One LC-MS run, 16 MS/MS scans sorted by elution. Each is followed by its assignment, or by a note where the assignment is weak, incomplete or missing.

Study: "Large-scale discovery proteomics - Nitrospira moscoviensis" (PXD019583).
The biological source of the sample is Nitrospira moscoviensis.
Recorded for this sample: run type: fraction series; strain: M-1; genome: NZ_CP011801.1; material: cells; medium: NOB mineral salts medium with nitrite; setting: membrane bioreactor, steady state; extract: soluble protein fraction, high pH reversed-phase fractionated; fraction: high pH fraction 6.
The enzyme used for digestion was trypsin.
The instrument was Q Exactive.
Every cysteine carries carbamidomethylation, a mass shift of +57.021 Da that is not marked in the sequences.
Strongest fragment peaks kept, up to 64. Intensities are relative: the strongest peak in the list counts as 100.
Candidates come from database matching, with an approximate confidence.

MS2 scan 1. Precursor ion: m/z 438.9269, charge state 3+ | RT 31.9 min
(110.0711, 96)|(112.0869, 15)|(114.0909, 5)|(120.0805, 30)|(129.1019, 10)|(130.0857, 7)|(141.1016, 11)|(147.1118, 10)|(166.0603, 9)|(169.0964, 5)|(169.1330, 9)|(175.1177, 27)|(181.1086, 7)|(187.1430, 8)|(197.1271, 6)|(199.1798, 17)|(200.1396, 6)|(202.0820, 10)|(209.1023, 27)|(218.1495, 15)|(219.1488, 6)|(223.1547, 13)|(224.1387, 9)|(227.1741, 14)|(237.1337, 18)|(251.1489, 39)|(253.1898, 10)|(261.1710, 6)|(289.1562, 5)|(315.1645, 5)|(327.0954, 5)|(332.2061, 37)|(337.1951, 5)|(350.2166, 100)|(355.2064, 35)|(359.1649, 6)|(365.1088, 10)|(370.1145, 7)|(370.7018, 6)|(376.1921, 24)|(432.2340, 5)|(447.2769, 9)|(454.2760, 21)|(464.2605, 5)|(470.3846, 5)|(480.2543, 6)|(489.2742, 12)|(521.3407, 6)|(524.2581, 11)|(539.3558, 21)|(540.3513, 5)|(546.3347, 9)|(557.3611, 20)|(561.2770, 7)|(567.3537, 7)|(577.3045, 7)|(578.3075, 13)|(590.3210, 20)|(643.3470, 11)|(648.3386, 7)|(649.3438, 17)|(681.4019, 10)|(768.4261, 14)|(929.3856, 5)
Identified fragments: 350.2166 [b3], 110.0711 [imm(H)], 251.1489 [b2], 332.2061 [b3-H2O], 355.2064 [y3], 209.1023 [int HA], 454.2760 [y4], 237.1337 [int VH], 218.1495 [y2], 768.4261 [y7], 223.1547 [a2], 681.4019 [y6], 147.1118 [y1], 129.1019 [y1-H2O], 202.0820 [int SN], 447.2769 [b4], 169.1330 [int VP-CO], 224.1387 [b4²⁺], 546.3347 [b5], 130.0857 [y1-NH3], 181.1086 [int HA-CO], 567.3537 [y5], 197.1271 [int VP], 200.1396 [y2-H2O], 464.2605 [int NLVH], 315.1645 [int SNL], 337.1951 [y3-H2O]
Peptide: HLVPVSNLVHAK at M+1 (near certain)
Chemical formula: C60H100N18O15
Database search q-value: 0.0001
Protein match: Uncharacterized protein (NITMOv2_2700, A0A0K2GDT2)
Precursor neutral mass: 1313.759 Da (M+1 peak)

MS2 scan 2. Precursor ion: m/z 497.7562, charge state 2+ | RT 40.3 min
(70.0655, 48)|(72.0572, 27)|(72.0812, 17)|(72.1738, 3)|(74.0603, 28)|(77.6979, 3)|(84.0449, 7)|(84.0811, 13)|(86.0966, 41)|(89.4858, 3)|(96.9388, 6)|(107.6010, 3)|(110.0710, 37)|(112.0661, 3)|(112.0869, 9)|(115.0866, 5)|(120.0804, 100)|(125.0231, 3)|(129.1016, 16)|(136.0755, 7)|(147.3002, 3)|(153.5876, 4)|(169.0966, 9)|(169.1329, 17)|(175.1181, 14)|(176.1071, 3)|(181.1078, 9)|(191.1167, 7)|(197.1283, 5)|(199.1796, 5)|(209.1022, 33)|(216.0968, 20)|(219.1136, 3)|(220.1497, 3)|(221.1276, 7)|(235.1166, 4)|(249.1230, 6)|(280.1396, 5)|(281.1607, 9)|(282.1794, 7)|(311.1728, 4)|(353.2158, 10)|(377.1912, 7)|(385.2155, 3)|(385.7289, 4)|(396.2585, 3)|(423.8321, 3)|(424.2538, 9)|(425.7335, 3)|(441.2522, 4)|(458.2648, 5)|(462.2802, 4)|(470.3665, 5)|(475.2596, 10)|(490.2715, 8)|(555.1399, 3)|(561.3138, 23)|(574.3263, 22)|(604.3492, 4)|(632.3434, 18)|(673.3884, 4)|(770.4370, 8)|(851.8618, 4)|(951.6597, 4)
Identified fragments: 120.0804 [imm(F)], 86.0966 [imm(L/I)], 74.0603 [a1], 561.3138 [y4], 216.0968 [b2], 632.3434 [y5], 175.1181 [y1], 112.0869 [imm(R-NH3)], 281.1607 [y4²⁺], 490.2715 [y3], 377.1912 [y2]
Peptide: TNFAALW(+15.99)R (likely)
Precursor neutral mass: 993.498 Da

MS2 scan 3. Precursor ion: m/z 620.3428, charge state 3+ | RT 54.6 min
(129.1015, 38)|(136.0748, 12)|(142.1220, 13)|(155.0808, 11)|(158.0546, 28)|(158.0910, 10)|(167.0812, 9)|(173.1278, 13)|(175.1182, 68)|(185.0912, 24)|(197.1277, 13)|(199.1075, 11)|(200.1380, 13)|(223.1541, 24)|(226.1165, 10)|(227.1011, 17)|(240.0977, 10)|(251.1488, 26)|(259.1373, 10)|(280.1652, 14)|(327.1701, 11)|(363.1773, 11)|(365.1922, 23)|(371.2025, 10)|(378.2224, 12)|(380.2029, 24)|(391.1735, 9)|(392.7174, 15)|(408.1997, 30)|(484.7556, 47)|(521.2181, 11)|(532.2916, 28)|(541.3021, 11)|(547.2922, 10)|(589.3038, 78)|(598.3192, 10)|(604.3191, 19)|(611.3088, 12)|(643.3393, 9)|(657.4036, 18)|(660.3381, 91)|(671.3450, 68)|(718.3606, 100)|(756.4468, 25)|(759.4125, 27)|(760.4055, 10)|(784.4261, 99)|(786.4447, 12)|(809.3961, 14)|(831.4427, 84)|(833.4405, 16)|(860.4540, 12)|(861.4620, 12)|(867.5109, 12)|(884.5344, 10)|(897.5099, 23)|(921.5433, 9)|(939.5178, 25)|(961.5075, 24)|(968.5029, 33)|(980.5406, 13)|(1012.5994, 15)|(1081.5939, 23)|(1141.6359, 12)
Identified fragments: 784.4261 [b8], 660.3381 [y7], 589.3038 [y6], 175.1182 [y1], 671.3450 [b7], 759.4125 [y8], 961.5075 [y10], 380.2029 [y8²⁺], 897.5099 [b9], 1081.5939 [b11-H2O], 833.4405 [b18-H2O²⁺], 392.7174 [b8²⁺], 980.5406 [b10-H2O], 861.4620 [y9 13C], 860.4540 [y9], 541.3021 [b11-H2O²⁺], 327.1701 [b7-H2O²⁺], 158.0910 [y1-NH3], 371.2025 [b3]
Peptide: RVDAATGIITTVAGTGQAR at M+1 (near certain)
Chemical formula: C77H136N26O27
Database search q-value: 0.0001
Protein match: Teneurin NHL domain-containing protein (NITMOv2_0861, A0A0K2G8J4)
Precursor neutral mass: 1858.007 Da (M+1 peak)

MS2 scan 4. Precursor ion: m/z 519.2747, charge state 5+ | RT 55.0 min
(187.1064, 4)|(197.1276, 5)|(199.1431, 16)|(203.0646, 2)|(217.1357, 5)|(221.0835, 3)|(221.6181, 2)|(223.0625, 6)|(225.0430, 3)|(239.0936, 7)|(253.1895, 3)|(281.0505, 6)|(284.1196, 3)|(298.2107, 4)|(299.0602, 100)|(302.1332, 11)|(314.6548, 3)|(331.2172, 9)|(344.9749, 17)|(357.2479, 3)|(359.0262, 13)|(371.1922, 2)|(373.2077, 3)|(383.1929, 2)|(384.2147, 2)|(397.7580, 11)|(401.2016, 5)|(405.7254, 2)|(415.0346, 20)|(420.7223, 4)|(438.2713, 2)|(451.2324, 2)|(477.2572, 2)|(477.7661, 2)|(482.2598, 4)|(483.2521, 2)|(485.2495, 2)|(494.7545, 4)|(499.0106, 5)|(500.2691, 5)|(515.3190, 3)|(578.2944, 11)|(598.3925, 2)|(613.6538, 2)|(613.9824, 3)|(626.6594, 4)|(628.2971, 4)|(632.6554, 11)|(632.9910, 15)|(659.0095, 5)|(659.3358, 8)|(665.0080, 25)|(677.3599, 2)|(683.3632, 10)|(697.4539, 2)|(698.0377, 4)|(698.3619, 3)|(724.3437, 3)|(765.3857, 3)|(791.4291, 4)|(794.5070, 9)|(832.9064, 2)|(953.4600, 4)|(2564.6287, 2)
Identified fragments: 665.0080 [y18³⁺], 199.1431 [b2], 632.9910 [y17³⁺ 13C], 302.1332 [int VSD], 578.2944 [y10²⁺], 632.6554 [y17³⁺], 683.3632 [y12²⁺], 331.2172 [y2], 401.2016 [int VVSD], 500.2691 [b5], 698.0377 [y19³⁺], 482.2598 [b5-H2O], 420.7223 [y7²⁺], 298.2107 [b3], 765.3857 [y21³⁺], 724.3437 [y6-NH3], 613.9824 [y16³⁺ 13C], 613.6538 [y16³⁺], 371.1922 [y6²⁺], 485.2495 [y4-H2O]
Peptide: VVVSDVPGTTRDPIDSLVTHGDRR at M+1 (very likely)
Chemical formula: C109H183N35O38
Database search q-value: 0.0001
Protein match: GTPase Der (der, A0A0K2GJ36)
Precursor neutral mass: 2591.337 Da (M+1 peak)

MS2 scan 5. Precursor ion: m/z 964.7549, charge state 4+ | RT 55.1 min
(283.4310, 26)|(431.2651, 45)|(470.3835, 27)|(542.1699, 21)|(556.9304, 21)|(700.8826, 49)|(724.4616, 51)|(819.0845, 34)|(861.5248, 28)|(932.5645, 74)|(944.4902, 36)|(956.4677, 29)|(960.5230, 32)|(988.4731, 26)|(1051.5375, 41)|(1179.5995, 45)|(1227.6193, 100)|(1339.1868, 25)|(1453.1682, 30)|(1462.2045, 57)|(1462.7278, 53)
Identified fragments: 1227.6193 [y24²⁺], 932.5645 [b8], 724.4616 [b6], 700.8826 [b12²⁺], 1179.5995 [y12], 431.2651 [b7²⁺], 1051.5375 [y11], 944.4902 [y18²⁺], 861.5248 [b7]
Peptide: RVEILLHAPQNEPPASVDRPQQAQQPEGGPPAISAR at M+2 (toss-up)
Precursor neutral mass: 3854.990 Da (M+2 peak)

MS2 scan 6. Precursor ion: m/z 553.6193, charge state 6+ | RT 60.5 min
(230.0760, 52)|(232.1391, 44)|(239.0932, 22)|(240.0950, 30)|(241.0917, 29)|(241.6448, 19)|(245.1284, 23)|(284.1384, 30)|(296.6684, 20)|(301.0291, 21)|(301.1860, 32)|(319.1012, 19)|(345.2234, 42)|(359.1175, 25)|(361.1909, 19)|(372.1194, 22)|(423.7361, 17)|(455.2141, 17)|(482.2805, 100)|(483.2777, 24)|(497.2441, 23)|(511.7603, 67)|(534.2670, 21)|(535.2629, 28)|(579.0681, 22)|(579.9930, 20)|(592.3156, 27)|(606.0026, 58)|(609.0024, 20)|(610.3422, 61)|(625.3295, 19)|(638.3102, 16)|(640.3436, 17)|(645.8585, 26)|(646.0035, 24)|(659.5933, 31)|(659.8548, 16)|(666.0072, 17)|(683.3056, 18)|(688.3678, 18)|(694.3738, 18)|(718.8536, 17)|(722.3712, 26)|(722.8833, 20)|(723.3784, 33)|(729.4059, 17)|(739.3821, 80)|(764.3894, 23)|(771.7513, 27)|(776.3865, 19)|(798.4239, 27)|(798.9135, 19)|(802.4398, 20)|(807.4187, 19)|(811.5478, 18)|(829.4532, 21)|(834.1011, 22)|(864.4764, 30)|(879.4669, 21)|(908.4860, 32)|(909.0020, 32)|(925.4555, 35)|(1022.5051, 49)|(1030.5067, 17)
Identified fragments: 482.2805 [y4], 739.3821 [y6], 511.7603 [y8²⁺], 610.3422 [y5], 606.0026 [y16³⁺], 1022.5051 [y8], 232.1391 [y2], 345.2234 [y3], 925.4555 [y7], 908.4860 [y16²⁺], 864.4764 [y15-NH3²⁺], 359.1175 [int NDE], 534.2670 [int PIHAN(+0.98)], 241.6448 [y4²⁺], 361.1909 [y6-H2O²⁺], 455.2141 [int DEPI]
Peptide: LNDEPIHAN(+0.98)GRPADARPVIAVSPWEQHLGR (toss-up) or LN(+0.98)DEPIHANGRPADARPVIAVSPWEQHLGR (long shot)
Protein match: Putative Inositol-phosphate phosphatase (NITMOv2_4820, A0A0K2GJQ6)
Precursor neutral mass: 3315.672 Da

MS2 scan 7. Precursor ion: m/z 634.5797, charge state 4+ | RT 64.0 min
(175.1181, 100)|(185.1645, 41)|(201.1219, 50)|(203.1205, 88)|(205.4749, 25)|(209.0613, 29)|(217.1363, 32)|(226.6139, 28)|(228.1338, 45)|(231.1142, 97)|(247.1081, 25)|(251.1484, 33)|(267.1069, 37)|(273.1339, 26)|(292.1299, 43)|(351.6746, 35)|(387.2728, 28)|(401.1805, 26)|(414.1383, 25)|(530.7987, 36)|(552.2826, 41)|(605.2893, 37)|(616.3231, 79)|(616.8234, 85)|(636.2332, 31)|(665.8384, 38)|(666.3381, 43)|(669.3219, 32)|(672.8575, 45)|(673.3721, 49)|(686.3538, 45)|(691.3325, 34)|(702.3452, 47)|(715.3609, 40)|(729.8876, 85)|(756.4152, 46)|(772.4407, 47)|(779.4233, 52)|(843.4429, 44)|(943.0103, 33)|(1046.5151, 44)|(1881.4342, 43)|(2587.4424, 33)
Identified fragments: 231.1142 [b2], 203.1205 [a2], 729.8876 [y13²⁺], 616.8234 [y11²⁺ 13C], 616.3231 [y11²⁺], 779.4233 [y14²⁺], 672.8575 [y12²⁺], 686.3538 [b6], 1046.5151 [y18²⁺], 843.4429 [y15²⁺], 669.3219 [b6-NH3]
Peptide: VMVINEYQVNLGDESGRDLVRK at M+1 (very likely)
Chemical formula: C108H180N32O36S
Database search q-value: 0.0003
Protein match: Putative Fe(2+)-trafficking protein YggX (NITMOv2_1765, A0A0K2GB59)
Precursor neutral mass: 2534.290 Da (M+1 peak)

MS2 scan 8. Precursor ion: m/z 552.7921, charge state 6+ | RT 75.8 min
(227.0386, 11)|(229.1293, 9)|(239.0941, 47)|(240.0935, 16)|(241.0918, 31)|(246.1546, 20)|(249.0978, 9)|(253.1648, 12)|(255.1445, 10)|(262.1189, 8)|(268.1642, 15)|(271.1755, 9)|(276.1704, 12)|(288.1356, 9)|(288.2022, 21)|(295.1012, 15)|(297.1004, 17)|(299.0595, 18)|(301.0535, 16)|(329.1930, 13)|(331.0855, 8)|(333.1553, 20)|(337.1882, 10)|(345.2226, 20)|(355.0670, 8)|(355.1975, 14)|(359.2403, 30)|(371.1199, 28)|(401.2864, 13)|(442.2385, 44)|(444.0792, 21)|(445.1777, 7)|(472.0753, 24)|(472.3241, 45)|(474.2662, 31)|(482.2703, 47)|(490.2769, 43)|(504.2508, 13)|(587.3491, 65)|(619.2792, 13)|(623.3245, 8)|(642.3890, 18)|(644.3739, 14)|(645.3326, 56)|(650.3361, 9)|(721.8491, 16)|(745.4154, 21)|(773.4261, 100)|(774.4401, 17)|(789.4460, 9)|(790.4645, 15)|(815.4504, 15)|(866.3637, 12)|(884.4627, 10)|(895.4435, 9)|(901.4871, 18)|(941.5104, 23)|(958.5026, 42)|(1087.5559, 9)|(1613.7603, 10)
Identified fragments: 587.3491 [y5], 645.3326 [b5], 482.2703 [b4], 474.2662 [y4], 745.4154 [y7], 288.2022 [y2], 345.2226 [y3], 268.1642 [int GPI], 355.1975 [int PVTG], 644.3739 [y6], 253.1648 [b2-NH3], 271.1755 [y2-NH3], 895.4435 [y17-NH3²⁺], 262.1189 [int GFG]
Peptide: LRPDYIGFGPIFKPGSKEDHDPVTGIEGLR at M+1 (very likely)
Chemical formula: C151H232N40O44
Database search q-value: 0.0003
Protein match: Thiamine-phosphate synthase (thiE, A0A0K2GC15)
Precursor neutral mass: 3310.709 Da (M+1 peak)

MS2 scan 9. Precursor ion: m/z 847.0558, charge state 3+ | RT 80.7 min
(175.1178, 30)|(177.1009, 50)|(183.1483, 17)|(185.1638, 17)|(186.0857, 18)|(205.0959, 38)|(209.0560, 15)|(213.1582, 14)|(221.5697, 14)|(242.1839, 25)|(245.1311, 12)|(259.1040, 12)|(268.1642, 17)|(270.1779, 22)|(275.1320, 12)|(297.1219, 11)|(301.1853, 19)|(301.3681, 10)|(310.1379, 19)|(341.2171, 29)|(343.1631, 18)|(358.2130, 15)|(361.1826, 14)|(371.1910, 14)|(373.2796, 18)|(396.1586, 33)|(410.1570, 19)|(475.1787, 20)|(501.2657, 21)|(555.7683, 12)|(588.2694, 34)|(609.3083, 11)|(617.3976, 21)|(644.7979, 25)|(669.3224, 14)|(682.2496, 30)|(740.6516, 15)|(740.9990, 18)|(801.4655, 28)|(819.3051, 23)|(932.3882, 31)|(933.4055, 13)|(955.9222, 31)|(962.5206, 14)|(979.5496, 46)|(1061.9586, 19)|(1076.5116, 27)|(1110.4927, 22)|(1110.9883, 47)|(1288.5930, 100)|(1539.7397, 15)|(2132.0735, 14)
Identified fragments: 1288.5930 [y11], 177.1009 [a2], 1110.9883 [y19²⁺ 13C], 205.0959 [b2], 955.9222 [y16²⁺], 175.1178 [y1], 682.2496 [int PPDPCD], 1076.5116 [y9], 644.7979 [y11²⁺], 1110.4927 [y19²⁺], 310.1379 [int PPD], 1061.9586 [y18²⁺], 358.2130 [int FLP]
Peptide: GFLPPDPCDHLPDCDTLNQLGR at M+2 (very likely)
Chemical formula: C108H165N31O36S2
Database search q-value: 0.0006
Protein match: Indoleamine 2,3-dioxygenase (NITMOv2_0702, A0A0K2G855)
Precursor neutral mass: 2538.146 Da (M+2 peak)

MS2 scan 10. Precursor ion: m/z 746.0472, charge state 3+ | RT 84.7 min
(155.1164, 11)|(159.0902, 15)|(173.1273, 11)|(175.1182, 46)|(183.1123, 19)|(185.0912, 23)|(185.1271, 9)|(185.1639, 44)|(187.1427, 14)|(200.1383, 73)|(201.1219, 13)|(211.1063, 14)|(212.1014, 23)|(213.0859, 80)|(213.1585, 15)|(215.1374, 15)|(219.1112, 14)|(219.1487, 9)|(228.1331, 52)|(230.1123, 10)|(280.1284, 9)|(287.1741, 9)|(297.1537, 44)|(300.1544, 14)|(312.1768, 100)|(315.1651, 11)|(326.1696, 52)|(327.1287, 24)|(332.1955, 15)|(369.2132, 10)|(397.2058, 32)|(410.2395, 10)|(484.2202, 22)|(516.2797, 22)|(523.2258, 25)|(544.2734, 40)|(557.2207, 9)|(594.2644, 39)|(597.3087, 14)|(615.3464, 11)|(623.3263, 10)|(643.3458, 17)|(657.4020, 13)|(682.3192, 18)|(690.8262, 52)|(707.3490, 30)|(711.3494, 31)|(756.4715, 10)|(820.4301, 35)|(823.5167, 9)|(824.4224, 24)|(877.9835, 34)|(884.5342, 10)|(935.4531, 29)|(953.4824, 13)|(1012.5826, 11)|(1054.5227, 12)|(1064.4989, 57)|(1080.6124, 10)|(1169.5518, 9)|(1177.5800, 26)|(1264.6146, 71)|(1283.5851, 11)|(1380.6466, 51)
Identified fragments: 312.1768 [y2], 326.1696 [int PDL], 690.8262 [y12²⁺], 1380.6466 [y12], 175.1182 [y1], 185.1639 [a2], 544.2734 [int PDLAF], 397.2058 [int PDLA], 711.3494 [y6], 327.1287 [int PND], 484.2202 [y4], 682.3192 [y12-NH3²⁺], 643.3458 [int PDLAFV], 332.1955 [int LAF], 213.1585 [b2], 597.3087 [y5], 300.1544 [int DLA], 953.4824 [y8], 1054.5227 [y9], 1283.5851 [y11], 557.2207 [int PNDTE], 1169.5518 [y10]
Peptide: LVPDLAFVPNDTELNLGDHR at M+1 (near certain)
Chemical formula: C99H155N27O32
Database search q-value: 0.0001
Protein match: DNA mismatch repair protein MutS (mutS, A0A0K2GIR2)
Precursor neutral mass: 2235.120 Da (M+1 peak)

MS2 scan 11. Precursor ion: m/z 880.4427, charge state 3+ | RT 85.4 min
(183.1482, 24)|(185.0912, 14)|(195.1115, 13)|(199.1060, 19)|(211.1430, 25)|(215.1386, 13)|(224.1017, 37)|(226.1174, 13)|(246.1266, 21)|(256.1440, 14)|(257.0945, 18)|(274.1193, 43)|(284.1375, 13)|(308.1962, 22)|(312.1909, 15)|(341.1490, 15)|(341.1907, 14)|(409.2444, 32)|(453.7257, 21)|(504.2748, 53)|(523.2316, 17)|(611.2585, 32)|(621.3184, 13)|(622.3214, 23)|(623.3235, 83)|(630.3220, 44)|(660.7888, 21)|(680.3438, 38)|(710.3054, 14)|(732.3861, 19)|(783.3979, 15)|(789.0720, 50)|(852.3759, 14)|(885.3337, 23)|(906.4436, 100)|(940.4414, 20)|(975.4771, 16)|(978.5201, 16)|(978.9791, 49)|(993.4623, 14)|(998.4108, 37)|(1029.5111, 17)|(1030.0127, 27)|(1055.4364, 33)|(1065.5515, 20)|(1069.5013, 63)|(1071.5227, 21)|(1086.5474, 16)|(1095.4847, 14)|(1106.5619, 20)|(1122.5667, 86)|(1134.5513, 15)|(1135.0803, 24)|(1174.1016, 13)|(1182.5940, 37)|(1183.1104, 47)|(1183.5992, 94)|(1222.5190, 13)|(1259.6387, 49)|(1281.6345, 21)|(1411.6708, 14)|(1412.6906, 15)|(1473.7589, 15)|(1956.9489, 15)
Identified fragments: 1122.5667 [y10], 504.2748 [y4], 789.0720 [y22³⁺], 1259.6387 [y11], 978.9791 [y18²⁺], 1183.1104 [y22²⁺], 630.3220 [y11²⁺], 274.1193 [b2], 409.2444 [int PPLT], 1030.0127 [y19²⁺ 13C], 308.1962 [int PPL], 246.1266 [a2], 1065.5515 [y9], 732.3861 [y6], 1029.5111 [y19²⁺], 978.5201 [y8], 1956.9489 [y18], 1134.5513 [y21²⁺], 312.1909 [int PLT], 1473.7589 [y13], 621.3184 [y11-H2O²⁺], 1174.1016 [y22-H2O²⁺]
Peptide: LCPPLTPDEAATLHGSFVLDTVER at M+1 (very likely)
Chemical formula: C116H184N30O38S
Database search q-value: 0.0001
Protein match: Glycosyltransferase (NITMOv2_4084, A0A0K2GIN6)
Precursor neutral mass: 2638.306 Da (M+1 peak)

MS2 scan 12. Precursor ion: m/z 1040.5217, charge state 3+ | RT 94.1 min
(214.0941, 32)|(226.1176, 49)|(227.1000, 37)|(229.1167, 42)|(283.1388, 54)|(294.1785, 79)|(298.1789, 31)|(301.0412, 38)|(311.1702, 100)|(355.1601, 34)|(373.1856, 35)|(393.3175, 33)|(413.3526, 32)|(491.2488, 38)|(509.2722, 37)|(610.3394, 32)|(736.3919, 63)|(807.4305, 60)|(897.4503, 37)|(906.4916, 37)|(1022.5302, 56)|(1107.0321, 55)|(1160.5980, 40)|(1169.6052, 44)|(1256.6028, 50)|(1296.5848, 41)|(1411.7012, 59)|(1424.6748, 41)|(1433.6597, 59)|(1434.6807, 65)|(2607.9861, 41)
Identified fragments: 311.1702 [int PNV], 294.1785 [y2], 736.3919 [y7], 807.4305 [y8], 1022.5302 [b10], 1107.0321 [b20²⁺], 1296.5848 [y12], 1424.6748 [y13], 491.2488 [b5-H2O], 906.4916 [y9], 509.2722 [b5], 298.1789 [b3]
Peptide: VPTPNVSLVDLTVETEKDCDVASVNAAFK at M+1 (very likely)
Chemical formula: C135H220N34O48S
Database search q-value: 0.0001
Protein match: Glyceraldehyde-3-phosphate dehydrogenase (gapA, A0A0K2G8Y1)
Precursor neutral mass: 3118.543 Da (M+1 peak)

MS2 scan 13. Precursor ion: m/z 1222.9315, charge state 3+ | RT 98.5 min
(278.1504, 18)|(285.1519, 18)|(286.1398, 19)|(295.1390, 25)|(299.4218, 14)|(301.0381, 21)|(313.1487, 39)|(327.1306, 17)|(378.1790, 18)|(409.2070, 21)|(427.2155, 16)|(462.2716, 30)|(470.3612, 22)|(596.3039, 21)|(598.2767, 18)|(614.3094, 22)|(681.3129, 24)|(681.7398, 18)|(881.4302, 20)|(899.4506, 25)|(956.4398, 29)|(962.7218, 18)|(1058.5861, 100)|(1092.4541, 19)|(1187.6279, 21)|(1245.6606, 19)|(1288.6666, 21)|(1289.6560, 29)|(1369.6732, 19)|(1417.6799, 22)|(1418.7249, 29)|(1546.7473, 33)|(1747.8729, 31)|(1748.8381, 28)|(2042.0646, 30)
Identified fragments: 1058.5861 [y10], 313.1487 [int PNT], 1546.7473 [y14], 1747.8729 [y32²⁺], 462.2716 [y4], 2042.0646 [y19], 899.4506 [b9], 295.1390 [int PNT-H2O], 681.3129 [b7-H2O], 614.3094 [int PNTTTV], 1288.6666 [y12], 1187.6279 [y11], 881.4302 [b9-H2O], 286.1398 [b3], 278.1504 [y2], 598.2767 [b6], 327.1306 [int DPN], 427.2155 [int EPLS]
Peptide: GLDPNTTTVMACM(+15.99)SKPVVSIEETEPLSEAVALMK at M+2 (toss-up) or GLDPNTTTVM(+15.99)ACMSKPVVSIEETEPLSEAVALMK at M+2 (long shot)
The fragments leave the site open.
Protein match: CBS domain-containing protein (NITMOv2_1283, A0A0K2G9R5)
Precursor neutral mass: 3665.773 Da (M+2 peak)

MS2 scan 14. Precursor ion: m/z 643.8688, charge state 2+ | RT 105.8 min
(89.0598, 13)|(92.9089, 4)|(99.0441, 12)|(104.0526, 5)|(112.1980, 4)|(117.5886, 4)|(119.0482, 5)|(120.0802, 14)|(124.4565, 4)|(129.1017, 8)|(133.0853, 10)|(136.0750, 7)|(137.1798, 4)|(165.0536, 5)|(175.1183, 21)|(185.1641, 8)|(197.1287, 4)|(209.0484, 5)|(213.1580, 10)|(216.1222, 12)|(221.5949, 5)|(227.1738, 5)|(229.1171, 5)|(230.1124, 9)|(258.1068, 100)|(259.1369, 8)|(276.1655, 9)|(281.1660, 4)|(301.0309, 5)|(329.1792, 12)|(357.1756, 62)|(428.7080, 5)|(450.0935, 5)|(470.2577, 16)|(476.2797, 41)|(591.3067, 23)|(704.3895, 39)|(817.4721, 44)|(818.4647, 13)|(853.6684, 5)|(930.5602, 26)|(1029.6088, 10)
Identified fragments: 258.1068 [b2], 357.1756 [b3], 817.4721 [y7], 476.2797 [y4], 704.3895 [y6], 930.5602 [y8], 591.3067 [y5], 175.1183 [y1], 470.2577 [b4], 329.1792 [a3], 213.1580 [int VI], 230.1124 [a2], 276.1655 [y2], 185.1641 [int VI-CO], 259.1369 [y2-NH3], 229.1171 [int LD], 227.1738 [int IL]
Peptide: (+43.01)-DVVILLDSITR (very likely)
Chemical formula: C56H99N15O19
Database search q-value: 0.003
Protein match: Transcription termination factor Rho (rho, A0A0K2G8R5)
Precursor neutral mass: 1285.723 Da

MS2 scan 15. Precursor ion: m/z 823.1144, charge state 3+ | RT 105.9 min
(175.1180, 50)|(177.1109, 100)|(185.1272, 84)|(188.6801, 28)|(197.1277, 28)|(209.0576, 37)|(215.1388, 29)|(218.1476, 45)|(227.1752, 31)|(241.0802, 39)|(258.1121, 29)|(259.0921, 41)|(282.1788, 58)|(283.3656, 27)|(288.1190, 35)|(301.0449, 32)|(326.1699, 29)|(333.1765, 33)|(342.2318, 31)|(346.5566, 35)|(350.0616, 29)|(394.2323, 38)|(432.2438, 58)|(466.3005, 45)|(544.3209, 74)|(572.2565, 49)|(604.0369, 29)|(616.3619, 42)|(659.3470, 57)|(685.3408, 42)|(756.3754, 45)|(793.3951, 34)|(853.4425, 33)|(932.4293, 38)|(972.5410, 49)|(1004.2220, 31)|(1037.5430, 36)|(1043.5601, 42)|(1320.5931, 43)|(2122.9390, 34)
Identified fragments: 185.1272 [b2], 432.2438 [y4], 282.1788 [int IAP], 972.5410 [y9], 572.2565 [b5], 218.1476 [y2], 756.3754 [b7], 466.3005 [int PALLA], 685.3408 [b6], 1043.5601 [y10], 616.3619 [y6], 1037.5430 [b10], 288.1190 [int TAD], 333.1765 [y3], 853.4425 [b8]
Peptide: ALEEEIAPALLATTADLQALVDAK at M+1 (near certain)
Chemical formula: C109H184N26O38
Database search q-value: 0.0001
Protein match: Ribonuclease D (rnd, A0A0K2GC38)
Precursor neutral mass: 2466.321 Da (M+1 peak)

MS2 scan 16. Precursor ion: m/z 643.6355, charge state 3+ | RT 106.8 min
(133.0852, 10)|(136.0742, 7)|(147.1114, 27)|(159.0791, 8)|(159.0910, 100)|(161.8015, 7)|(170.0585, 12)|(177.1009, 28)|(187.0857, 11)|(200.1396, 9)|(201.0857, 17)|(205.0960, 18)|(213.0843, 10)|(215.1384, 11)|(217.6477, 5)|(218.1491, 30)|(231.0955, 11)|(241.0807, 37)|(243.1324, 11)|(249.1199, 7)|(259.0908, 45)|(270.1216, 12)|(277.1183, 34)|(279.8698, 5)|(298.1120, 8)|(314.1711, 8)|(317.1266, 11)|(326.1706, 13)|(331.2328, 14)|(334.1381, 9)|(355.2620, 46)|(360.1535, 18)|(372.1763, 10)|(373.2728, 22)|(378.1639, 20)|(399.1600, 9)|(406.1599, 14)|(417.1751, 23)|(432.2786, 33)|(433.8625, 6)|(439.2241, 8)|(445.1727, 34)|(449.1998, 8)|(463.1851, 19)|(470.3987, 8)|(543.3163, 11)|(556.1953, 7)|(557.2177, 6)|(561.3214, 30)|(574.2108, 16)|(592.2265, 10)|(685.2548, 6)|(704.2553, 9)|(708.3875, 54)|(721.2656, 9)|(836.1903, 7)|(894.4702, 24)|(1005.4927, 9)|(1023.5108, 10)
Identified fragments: 159.0910 [imm(W)], 708.3875 [y6], 259.0908 [b2], 241.0807 [b2-H2O], 277.1183 [int FE], 445.1727 [b4-H2O], 432.2786 [y4], 561.3214 [y5], 218.1491 [y2], 177.1009 [int GF-CO], 147.1114 [y1], 894.4702 [y7], 378.1639 [int FET], 463.1851 [b4], 205.0960 [int GF], 360.1535 [int FET-H2O], 201.0857 [int AE], 574.2108 [b5-H2O], 331.2328 [y3], 406.1599 [int FEE], 243.1324 [int EL], 215.1384 [int TL], 231.0955 [a2], 543.3163 [y5-H2O], 1023.5108 [y8], 372.1763 [int EEL], 592.2265 [b5], 200.1396 [y2-H2O], 334.1381 [int EGF], 721.2656 [b6], 1005.4927 [y8-H2O], 439.2241 [y7-NH3²⁺], 314.1711 [int ELA]
Peptide: EEGFEELAEWFETLAK at M+1 (near certain)
Chemical formula: C89H126N18O30
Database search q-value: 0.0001
Protein match: Rubrerythrin (rbr, A0A0K2GF07)
Precursor neutral mass: 1927.885 Da (M+1 peak)